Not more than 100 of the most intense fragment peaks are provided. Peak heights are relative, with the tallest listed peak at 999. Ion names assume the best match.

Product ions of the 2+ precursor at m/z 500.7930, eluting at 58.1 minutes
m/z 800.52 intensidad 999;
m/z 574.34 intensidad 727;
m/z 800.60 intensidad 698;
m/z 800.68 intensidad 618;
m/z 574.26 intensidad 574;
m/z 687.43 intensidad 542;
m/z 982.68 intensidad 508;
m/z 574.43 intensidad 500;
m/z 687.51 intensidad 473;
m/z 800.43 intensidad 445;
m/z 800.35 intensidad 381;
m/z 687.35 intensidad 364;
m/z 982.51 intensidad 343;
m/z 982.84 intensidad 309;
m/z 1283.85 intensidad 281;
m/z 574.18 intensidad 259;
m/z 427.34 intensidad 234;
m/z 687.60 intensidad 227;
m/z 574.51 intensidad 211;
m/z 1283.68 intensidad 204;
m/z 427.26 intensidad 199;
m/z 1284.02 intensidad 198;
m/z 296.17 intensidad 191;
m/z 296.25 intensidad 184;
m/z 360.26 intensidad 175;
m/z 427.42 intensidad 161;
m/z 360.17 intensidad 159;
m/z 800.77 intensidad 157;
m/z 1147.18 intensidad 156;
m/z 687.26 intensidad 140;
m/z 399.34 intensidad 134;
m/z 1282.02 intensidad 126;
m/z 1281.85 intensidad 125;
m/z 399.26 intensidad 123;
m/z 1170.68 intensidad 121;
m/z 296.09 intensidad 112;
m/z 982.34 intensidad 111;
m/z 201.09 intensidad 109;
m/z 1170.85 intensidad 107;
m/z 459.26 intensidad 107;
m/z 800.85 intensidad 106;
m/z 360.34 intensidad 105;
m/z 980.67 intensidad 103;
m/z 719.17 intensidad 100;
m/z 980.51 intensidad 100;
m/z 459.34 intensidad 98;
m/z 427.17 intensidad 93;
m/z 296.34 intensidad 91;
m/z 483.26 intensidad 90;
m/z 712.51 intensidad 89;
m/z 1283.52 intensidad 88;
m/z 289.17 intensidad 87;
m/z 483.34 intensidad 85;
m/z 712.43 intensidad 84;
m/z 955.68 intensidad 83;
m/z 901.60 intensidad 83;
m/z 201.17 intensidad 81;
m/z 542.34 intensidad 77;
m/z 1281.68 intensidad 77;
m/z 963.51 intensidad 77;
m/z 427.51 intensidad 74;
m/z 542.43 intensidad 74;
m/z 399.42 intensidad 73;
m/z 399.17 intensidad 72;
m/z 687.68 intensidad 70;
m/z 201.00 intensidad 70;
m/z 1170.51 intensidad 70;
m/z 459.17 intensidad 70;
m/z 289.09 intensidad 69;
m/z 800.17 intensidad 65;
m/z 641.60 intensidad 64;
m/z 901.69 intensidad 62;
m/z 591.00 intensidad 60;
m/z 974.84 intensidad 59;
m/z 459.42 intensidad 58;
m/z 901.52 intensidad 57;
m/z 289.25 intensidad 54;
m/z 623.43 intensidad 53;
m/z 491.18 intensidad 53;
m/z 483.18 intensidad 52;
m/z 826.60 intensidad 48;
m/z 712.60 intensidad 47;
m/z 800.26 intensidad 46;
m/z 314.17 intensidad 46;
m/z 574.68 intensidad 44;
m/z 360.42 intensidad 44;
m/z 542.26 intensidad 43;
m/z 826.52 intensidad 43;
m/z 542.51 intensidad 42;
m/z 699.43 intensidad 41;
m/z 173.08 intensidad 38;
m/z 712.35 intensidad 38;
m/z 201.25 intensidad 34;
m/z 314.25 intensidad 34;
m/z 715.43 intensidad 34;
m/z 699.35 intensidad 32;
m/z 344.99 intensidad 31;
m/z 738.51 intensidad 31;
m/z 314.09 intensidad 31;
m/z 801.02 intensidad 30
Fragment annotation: 173.08 [a2]; 201.09 [b2]; 289.17 [y2]; 296.17 [b3-H2O]; 314.17 [b3]; 360.26 [y3]; 399.42 [a4]; 427.34 [b4]; 459.26 [y4]; 542.34 [b5]; 574.34 [y5]; 623.43 [b6-H2O]; 641.60 [b6]; 687.43 [y6]; 712.51 [b7]; 800.52 [y7]; 826.60 [b8]; 901.60 [y8]
Peptide: VTLIDVANR (fairly high)
Molecular formula: C43H77N13O14
Calculated mass: 999.5713 Da
Precursor error: +0.2 ppm
Explained intensity: 24%
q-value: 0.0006
Protein: NADH oxidase (TS59_0297, A0AAE2EHJ7)

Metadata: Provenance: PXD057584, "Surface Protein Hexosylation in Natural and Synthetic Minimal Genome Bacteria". Organisms in this study: Mycoplasmoides genitalium G37 and Mycoplasma mycoides subsp. capri str. GM12. The sample: strain: JCVI-Syn3A; material: membrane-enriched cell fraction; genotype: synthetic minimal genome; medium: SP4 medium with 3 mg/mL maltose; time: stationary phase; extract: trypsin/Lys-C digest, C18 cleanup. The protease here was trypsin. The instrument was LTQ Orbitrap Velos Pro. The fragment scans are low resolution (about ±0.5 m/z).